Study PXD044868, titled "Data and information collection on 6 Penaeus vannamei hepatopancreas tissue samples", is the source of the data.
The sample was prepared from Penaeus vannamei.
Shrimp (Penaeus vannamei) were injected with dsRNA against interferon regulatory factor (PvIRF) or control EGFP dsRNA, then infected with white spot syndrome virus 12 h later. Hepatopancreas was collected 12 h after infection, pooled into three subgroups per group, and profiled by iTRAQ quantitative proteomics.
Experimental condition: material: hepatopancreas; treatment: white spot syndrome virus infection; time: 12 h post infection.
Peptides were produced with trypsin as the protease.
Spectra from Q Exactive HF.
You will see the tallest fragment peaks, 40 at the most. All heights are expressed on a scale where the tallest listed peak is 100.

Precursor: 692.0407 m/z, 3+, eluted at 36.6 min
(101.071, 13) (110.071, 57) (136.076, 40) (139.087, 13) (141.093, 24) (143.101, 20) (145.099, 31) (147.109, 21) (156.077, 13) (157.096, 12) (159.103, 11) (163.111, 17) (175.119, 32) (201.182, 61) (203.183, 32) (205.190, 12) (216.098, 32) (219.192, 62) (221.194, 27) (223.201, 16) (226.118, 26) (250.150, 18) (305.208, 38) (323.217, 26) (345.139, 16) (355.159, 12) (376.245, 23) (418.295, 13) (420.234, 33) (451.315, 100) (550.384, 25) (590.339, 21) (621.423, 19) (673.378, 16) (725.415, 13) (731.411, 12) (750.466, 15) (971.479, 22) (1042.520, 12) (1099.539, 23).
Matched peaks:
ion	m/z
y1+ +K[iTRAQ8plex]	451.315
y2+ +V	550.384
y3+ +A	621.423
y4+ +E	750.466
b1+ +[iTRAQ8plex]-A	376.245
b4+ +TFT	725.415
b6+ +MD	971.479
b7+ +A	1042.520
b8+ +G	1099.539
int AGP	226.118
int PQE	355.159
immonium Q	101.071
What it could be:
#1 [iTRAQ8plex]-ATFTMDAGPQEAVK[iTRAQ8plex] - 0.99
PTMs: an iTRAQ 8-plex tag on the N-terminus and an iTRAQ 8-plex tag on K14
Chemical formula: C77[13C]14H148N22[15N]2O28S
Calculated mass: 2073.1026 Da
Error: -1.1 ppm
Share of listed intensity explained: 30%
Backbone bonds with an ion: 9 of 13
Precursor neutral mass: 2073.100 Da
Stretches of unproven order: T2-T4, M5-D6, P9-Q10